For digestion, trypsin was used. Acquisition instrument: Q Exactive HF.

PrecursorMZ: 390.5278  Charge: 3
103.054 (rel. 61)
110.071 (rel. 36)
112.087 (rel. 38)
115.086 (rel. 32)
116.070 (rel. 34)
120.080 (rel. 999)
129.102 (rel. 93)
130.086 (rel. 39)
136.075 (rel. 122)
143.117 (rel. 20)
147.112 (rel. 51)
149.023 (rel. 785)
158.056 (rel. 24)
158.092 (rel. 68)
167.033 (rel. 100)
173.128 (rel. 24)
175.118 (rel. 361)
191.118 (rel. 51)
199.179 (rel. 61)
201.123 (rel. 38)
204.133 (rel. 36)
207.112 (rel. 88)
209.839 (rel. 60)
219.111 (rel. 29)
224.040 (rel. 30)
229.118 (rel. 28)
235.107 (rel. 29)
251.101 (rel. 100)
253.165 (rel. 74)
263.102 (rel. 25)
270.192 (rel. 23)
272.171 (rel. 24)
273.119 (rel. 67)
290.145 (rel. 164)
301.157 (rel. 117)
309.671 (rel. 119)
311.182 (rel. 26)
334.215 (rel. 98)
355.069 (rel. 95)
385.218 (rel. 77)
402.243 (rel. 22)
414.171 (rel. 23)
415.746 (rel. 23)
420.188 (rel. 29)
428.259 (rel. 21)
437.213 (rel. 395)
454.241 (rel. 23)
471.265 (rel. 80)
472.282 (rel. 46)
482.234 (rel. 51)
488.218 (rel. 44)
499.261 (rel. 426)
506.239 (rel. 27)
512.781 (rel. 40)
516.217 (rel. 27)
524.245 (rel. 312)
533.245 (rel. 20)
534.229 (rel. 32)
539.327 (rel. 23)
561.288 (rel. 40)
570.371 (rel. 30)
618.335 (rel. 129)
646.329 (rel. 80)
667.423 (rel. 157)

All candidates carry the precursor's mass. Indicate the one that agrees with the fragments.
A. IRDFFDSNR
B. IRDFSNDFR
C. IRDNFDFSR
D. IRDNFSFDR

Choice D, IRDNFSFDR. The number of matched b and y ions is 3 for A, 5 for B, 6 for C and 9 for D.

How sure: 99%
Fragment annotation: 112.087 is imm(R-NH3), 120.080 is imm(F), 158.092 is y1-NH3, 175.118 is y1, 207.112 is internal FS-CO, 219.111 is y3 2+, 235.107 is internal FS, 253.165 is b2-NH3, 263.102 is internal FD, 270.192 is b2, 273.119 is y2-NH3, 290.145 is y2, 385.218 is b3, 420.188 is y3-NH3, 437.213 is y3, 471.265 is a4, 482.234 is b4-NH3, 499.261 is b4, 506.239 is y4-H2O, 524.245 is y4, 533.245 is internal RDNF, 618.335 is a5, 646.329 is b5